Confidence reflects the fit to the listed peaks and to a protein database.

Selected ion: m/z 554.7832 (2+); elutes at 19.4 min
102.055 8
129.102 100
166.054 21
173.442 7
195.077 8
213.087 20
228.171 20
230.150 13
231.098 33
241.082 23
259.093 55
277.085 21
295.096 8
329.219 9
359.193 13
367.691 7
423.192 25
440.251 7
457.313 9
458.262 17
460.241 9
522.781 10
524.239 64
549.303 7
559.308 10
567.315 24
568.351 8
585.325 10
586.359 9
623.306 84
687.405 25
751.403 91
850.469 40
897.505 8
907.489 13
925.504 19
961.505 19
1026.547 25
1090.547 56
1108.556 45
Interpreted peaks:
a1 102.06
y1 166.05
int(VK) 228.17
int(TK) 230.15
a2 231.10
b2-H2O 241.08
b2 259.09
y2-H2O 277.09
y2 295.10
int(KVT) 329.22
y3-CH4SO 359.19
y6-NH3²⁺ 367.69
y3 423.19
int(KVTK) 457.31
int(VTKE) 458.26
y4-CH4SO 460.24
precursor-CH4SO²⁺ 522.78
y4 524.24
y5-CH4SO 559.31
b5-H2O 567.32
b5 585.33
y5 623.31
y6-CH4SO 687.41
y6 751.40
y7 850.47
b8-H2O 925.50
y8-H2O 961.51
precursor 1108.56
Possible sequences:
* EEVKVTKEM(ox) [firm]
Modifications: oxidation on M9; Formula: C46H81N11O18S; Calculated mass: 1107.5482 Da; Matched intensity: 73%; Backbone bonds with an ion: 7 of 8; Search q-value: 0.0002; Residues whose order the peaks leave open: none

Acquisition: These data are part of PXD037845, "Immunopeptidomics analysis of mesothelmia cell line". The sample under study is from Homo sapiens. No protease was used to prepare these peptides. The instrument in this experiment was Orbitrap Fusion.